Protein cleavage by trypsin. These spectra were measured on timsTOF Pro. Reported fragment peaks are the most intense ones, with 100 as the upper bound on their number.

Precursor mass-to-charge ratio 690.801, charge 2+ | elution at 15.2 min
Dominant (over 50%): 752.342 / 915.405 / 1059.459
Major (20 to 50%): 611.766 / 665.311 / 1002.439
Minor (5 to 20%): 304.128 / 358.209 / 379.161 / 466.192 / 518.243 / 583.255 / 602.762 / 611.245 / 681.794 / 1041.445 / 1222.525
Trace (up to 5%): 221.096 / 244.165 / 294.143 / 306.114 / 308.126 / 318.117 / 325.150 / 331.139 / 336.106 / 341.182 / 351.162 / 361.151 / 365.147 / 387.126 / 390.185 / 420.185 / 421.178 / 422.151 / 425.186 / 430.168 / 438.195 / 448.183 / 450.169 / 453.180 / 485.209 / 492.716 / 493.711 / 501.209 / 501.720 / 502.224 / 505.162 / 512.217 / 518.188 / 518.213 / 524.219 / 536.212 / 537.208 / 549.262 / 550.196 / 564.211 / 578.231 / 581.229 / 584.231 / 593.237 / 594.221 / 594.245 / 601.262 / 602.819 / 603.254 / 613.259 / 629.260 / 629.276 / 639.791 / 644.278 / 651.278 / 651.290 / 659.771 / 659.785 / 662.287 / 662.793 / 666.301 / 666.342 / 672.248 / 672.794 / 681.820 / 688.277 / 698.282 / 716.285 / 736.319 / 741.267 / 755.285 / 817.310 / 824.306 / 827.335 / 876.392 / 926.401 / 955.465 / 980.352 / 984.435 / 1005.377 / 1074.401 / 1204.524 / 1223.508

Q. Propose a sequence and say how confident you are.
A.
1. GTYGSYSFC[Carbamidomethyl]NPK	secure, 99%

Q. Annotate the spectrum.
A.
244.165: y2
358.209: y3
518.243: y4
665.311: y5
752.342: y6
915.405: y7
1002.439: y8
501.720: y8++
1059.459: y9
1222.525: y10
611.766: y10++
662.287: y11++
379.161: b4
466.192: b5
629.260: b6
716.285: b7
341.182: y3-NH3
501.209: y4-NH3
984.435: y8-H2O
492.716: y8-H2O++
1041.445: y9-H2O
1204.524: y10-H2O
602.762: y10-H2O++
603.254: y10-NH3++
304.128: b3-H2O
361.151: b4-H2O
448.183: b5-H2O
611.245: b6-H2O
698.282: b7-H2O
1005.377: b9-H2O
294.143: a3
601.262: a6
681.794: prec-H2O++
308.126: internal-YGS
422.151: internal-FC[Carbamidomethyl]N